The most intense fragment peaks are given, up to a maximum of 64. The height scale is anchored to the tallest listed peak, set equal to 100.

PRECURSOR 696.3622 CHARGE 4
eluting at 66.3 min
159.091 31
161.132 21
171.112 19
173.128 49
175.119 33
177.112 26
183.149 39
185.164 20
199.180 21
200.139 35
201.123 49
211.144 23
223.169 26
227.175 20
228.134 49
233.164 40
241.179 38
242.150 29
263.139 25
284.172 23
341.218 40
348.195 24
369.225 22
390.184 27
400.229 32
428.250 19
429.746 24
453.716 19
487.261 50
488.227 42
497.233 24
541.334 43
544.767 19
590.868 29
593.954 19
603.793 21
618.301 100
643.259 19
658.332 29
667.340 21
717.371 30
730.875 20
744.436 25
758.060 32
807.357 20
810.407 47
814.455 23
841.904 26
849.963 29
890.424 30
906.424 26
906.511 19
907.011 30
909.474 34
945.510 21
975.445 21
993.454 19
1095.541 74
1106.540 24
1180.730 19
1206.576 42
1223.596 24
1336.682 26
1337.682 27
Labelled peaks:
y2	284.172
int ILN	341.218
y6(2+)	348.195
int SILN	428.250
b7(2+)	453.716
b8-H2O(2+)	488.227
b8(2+)	497.233
b9-H2O(2+)	544.767
y11-NH3(2+)	603.793
b5-NH3	643.259
b11-H2O(2+)	658.332
b11(2+)	667.340
b6	807.357
y7	810.407
b7	906.424
y8	909.474
b8-H2O	975.445
b8	993.454
y10	1095.541
b9	1106.540
y11-NH3	1206.576
y11	1223.596
y12	1336.682
y12+i	1337.682
What it could be:
1) QSRQC(cam)FVSILNIIQGEVDPSQVHK: 99%
Molecular formula: C120H196N36O38S | Precursor mass error: -1.3 ppm | Share of listed intensity explained: 36% | Protein: Tubulin gamma-2 chain (gammaTub37C, P42271) | Position in protein: 313-336 | Observed mass: 2781.420 Da | Order not fixed by the main ion series: Q1-F6, L10-N11, G15-E16, P19-V22, H23-K24
Probable co-eluting peptide: FLPVKKSSDLLLVMSNLYTLKNGSLVMSPQR [z=5] - y1 175.119, y3 400.229, y4 487.261, y5 618.301, y6 717.371

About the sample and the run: Sample species: Drosophila melanogaster. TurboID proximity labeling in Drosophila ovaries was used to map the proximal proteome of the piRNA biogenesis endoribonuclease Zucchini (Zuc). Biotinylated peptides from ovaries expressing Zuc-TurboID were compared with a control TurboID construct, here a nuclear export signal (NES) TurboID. Sample details: material: ovary; genotype: transgenic Zucchini-TurboID; treatment: bait: Zucchini-TurboID; extract: streptavidin-enriched biotinylated peptides. The peptides result from digestion with trypsin. Spectra from Orbitrap Eclipse, fragmentation method HCD.